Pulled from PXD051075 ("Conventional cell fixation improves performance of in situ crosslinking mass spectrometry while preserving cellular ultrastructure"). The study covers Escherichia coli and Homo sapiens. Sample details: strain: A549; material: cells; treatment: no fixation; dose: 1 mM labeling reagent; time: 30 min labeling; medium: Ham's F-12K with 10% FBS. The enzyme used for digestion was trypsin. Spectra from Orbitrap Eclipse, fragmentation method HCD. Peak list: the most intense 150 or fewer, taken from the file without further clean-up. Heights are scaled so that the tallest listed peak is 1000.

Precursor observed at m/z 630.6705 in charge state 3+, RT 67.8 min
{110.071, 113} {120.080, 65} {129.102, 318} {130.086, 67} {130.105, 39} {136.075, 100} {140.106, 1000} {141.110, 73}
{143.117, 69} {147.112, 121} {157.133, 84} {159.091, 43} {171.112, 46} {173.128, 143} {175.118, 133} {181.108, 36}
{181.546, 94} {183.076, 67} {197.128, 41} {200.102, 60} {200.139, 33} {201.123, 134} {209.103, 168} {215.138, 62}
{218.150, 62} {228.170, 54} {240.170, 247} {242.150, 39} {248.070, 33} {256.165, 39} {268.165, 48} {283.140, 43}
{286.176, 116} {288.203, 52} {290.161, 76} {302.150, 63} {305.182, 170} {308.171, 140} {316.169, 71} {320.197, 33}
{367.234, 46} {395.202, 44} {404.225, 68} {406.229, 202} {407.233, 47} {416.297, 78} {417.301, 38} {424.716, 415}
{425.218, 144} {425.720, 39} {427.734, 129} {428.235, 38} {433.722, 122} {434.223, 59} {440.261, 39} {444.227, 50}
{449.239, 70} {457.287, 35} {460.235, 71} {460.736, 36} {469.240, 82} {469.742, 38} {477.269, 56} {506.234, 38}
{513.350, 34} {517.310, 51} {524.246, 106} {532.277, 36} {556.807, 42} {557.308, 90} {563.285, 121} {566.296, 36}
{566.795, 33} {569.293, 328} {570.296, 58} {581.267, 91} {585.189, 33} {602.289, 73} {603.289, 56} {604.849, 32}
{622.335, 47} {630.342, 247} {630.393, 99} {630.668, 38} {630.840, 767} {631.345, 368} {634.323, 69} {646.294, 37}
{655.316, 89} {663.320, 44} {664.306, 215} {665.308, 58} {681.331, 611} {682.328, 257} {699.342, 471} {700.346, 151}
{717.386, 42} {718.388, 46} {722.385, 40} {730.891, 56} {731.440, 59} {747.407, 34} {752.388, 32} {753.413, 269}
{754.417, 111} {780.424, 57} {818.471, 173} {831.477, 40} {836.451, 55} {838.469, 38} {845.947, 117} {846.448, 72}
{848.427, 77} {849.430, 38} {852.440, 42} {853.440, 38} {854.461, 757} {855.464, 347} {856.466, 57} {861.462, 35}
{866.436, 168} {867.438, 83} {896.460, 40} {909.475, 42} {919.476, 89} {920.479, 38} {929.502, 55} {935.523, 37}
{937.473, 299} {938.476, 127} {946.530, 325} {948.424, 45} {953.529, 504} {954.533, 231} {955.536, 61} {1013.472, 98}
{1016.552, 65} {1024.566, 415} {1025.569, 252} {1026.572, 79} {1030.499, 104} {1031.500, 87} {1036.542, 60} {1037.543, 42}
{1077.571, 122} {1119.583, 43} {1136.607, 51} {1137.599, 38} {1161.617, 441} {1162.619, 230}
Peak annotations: 110.071: H immonium, 129.102: y1-H2O, 130.086: y1-NH3, 130.105: y1-H2O isotope, 136.075: Y immonium, 143.117: internal AV-CO, 147.112: y1, 171.112: internal AV, 181.108: a2, 200.139: y2-H2O, 201.123: y2-NH3, 209.103: b2, 218.150: y2, 228.170: internal K[Propionyl]A-CO, 256.165: internal K[Propionyl]A, 268.165: internal TK[Propionyl]-H2O, 286.176: internal TK[Propionyl], 290.161: b3-H2O, 305.182: y3, 308.171: b3, 395.202: b4, 406.229: y4, 407.233: y4 isotope, 424.716: b8-H2O^2, 425.218: b8-H2O^2 isotope, 425.720: b8-H2O^2 2nd isotope, 427.734: y7^2, 428.235: y7^2 isotope, 433.722: b8^2, 434.223: b8^2 isotope, 449.239: internal TK[Propionyl]Y, 460.235: b9-H2O^2, 460.736: b9-H2O^2 isotope, 469.240: b9^2, 469.742: b9^2 isotope, 477.269: y8^2, 506.234: b5-H2O, 524.246: b5, 569.293: y5, 570.296: y5 isotope, 581.267: b6, 604.849: y10^2, 630.668: parent^3, 664.306: b7-H2O, 665.308: b7-H2O isotope, 753.413: y6, 754.417: y6 isotope, 836.451: y7-H2O, 848.427: b8-H2O, 849.430: b8-H2O isotope, 854.461: y7, 855.464: y7 isotope, 856.466: y7 2nd isotope, 866.436: b8, 867.438: b8 isotope, 909.475: a9, 935.523: y8-H2O, 937.473: b9, 938.476: b9 isotope, 953.529: y8, 954.533: y8 isotope, 955.536: y8 2nd isotope, 1024.566: y9, 1025.569: y9 isotope, 1026.572: y9 2nd isotope, 1036.542: b10, 1037.543: b10 isotope, 1119.583: b11-H2O
Likeliest peptide: HAVSEGTK[Propionyl]AVTK[Propionyl]YTSAK (prob. 0.90)
Precursor mass error: +0.1 ppm
Cleavages seen: 15 of 16
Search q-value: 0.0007
Order taken from the database: H1-A2